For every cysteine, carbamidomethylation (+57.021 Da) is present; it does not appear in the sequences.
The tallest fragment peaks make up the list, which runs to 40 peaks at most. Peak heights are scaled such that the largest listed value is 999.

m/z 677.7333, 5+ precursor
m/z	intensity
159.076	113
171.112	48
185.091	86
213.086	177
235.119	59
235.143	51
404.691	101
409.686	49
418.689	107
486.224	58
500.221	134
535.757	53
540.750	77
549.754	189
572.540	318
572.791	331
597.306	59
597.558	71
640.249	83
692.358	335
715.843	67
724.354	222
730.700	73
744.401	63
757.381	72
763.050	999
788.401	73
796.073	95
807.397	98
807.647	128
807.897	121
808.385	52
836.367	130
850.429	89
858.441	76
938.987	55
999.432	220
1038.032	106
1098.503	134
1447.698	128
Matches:
- SASPHCPVYVPDPTSTIKPGPNSHNSNTPGIR [fairly high, 90%]
PTMs: only the fixed ones
Elemental formula: C145H226N44O48S
Monoisotopic mass: 3383.6317 Da
Intensity explained: 72%
Cleavages seen: 12 of 31
Precursor neutral mass: 3383.630 Da
Cleavage: one end was not made by the enzyme
Peaks accounted for: 744.401 [y7], 858.441 [y8], 1447.698 [y14], 724.354 [y14++], 788.401 [y15++], 938.987 [y18++], 1038.032 [y20++], 692.358 [y20+++], 730.700 [y21+++], 763.050 [y22+++], 796.073 [y23+++], 850.429 [y24+++], 159.076 [b2], 640.249 [b6], 836.367 [b8], 418.689 [b8++], 999.432 [b9], 500.221 [b9++], 1098.503 [b10], 549.754 [b10++], 715.843 [y14-NH3++], 409.686 [b8-H2O++], 540.750 [b10-H2O++], 171.112 [internal GI], 185.091 [internal SP], 213.086 [internal PD], 235.119 [internal PH]

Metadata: Enzyme: trypsin. Fragmentation = HCD.